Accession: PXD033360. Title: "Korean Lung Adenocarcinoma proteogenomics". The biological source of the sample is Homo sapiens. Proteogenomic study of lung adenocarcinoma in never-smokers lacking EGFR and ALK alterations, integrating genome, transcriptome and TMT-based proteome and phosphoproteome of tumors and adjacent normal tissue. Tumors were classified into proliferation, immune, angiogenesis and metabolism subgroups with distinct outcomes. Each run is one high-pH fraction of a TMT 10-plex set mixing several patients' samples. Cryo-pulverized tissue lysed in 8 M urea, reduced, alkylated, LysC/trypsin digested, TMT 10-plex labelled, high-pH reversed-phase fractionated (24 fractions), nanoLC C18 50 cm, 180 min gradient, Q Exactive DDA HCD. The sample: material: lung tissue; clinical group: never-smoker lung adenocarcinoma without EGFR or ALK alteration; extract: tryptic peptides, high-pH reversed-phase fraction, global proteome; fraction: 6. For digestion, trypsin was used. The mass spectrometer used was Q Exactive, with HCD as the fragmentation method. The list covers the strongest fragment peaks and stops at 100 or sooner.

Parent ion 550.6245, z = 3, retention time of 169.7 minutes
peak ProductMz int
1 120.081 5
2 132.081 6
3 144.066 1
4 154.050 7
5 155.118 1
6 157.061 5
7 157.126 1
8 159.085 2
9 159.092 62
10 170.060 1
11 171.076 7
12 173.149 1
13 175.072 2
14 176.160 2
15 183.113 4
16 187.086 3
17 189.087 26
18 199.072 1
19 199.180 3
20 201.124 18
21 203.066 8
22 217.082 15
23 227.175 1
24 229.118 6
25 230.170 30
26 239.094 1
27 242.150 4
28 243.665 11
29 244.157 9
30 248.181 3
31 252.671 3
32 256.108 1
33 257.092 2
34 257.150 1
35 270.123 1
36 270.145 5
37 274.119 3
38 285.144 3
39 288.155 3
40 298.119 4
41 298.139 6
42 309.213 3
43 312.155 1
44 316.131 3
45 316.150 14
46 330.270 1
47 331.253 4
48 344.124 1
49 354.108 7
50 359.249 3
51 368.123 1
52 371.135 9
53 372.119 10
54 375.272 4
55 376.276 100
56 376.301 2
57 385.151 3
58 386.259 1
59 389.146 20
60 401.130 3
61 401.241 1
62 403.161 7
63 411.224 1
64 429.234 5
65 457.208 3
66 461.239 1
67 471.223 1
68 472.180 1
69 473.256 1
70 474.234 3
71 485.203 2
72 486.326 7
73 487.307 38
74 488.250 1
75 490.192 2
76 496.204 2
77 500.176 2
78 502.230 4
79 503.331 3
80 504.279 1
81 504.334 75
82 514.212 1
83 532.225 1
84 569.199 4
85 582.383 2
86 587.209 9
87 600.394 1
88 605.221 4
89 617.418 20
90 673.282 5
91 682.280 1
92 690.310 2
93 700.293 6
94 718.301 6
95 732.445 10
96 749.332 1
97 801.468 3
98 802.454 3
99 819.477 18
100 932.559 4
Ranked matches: {"SEWSDLLSDLQK(tmt)": 0.99}
Mods: a TMT 6/10/11-plex tag on K12 | Molecular formula: C70[13C]4H117N16[15N]O25 | Matched intensity: 80% | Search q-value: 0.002 | Source protein: ATP-dependent 6-phosphofructokinase, muscle type (PFKM, P08237) | Residues the ladder does not order: S1-E2
Peak annotations: 376.276: y1 +K(tmt), 504.334: y2 +Q, 252.671: y2 2+, 617.418: y3 +L, 309.213: y3 2+, 732.445: y4 +D, 819.477: y5 +S, 932.559: y6 +L, 217.082: b2 +SE, 403.161: b3 +W, 490.192: b4 +S, 605.221: b5 +D, 718.301: b6 +L, 359.249: y1-NH3, 486.326: y2-H2O, 487.307: y2-NH3, 244.157: y2-NH3 2+, 600.394: y3-NH3, 801.468: y5-H2O, 802.454: y5-NH3, 401.241: y5-H2O 2+, 199.072: b2-H2O, 385.151: b3-H2O, 472.180: b4-H2O, 587.209: b5-H2O, 700.293: b6-H2O, 189.087: a2, 690.310: a6, 175.072: internal SD-CO, 183.113: internal LS-H2O, 199.180: internal LL-CO, 201.124: internal LS, 203.066: internal SD, 227.175: internal LL, 229.118: internal DL, 242.150: internal LQ, 256.108: internal WS-H2O, 274.119: internal WS, 298.119: internal EW-H2O, 298.139: internal SDL-H2O, 316.131: internal EW, 316.150: internal SDL, 371.135: internal WSD-H2O, 389.146: internal WSD, 429.234: internal SDLL, 502.230: internal WSDL, 159.092: imm. W, 230.170: whole tag